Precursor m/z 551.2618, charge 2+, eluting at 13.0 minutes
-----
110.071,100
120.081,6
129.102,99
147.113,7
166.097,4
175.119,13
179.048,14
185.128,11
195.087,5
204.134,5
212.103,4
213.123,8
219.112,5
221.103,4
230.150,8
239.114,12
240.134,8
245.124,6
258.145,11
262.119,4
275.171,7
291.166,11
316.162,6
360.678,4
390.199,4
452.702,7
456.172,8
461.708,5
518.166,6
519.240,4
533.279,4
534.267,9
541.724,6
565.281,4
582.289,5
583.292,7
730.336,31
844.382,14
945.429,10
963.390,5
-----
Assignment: [Carbamidomethyl]-VTNPNEDQK
Posterior probability: 0.85
Other candidates: n/a
PTMs: carbamidomethylation on the N-terminus | Explained intensity: 44% | Cleavages seen: 7 of 8 | Protein's organism: Bos taurus | Measured neutral mass: 1100.509 Da
Matched peaks: y(1) (147.11), y(2) (275.17), y(3) (390.20), y(4) (519.24), y(6) (730.34), y(7) (844.38), y(8) (945.43), b(2) (258.15), b(2)-H2O (240.13), a(1) (129.10), a(2) (230.15), int. NP (212.10), int. PNED (456.17)

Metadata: Organism of origin: Bos taurus. Limited proteolysis coupled to mass spectrometry (LiP-MS) was used to map structural changes in the rod cyclic nucleotide-gated channel when it binds calmodulin, directly in native bovine rod outer segment membranes. Membrane suspensions were incubated with increasing amounts of calmodulin (0-3 ug) and briefly digested with proteinase K (LiP), or mock-treated with water as trypsin-only controls, in quadruplicates. The sample: material: rod outer segment membranes. Proteolysis was carried out with trypsin. Mass spectrometer: Orbitrap Exploris 480. Fragmentation method: HCD.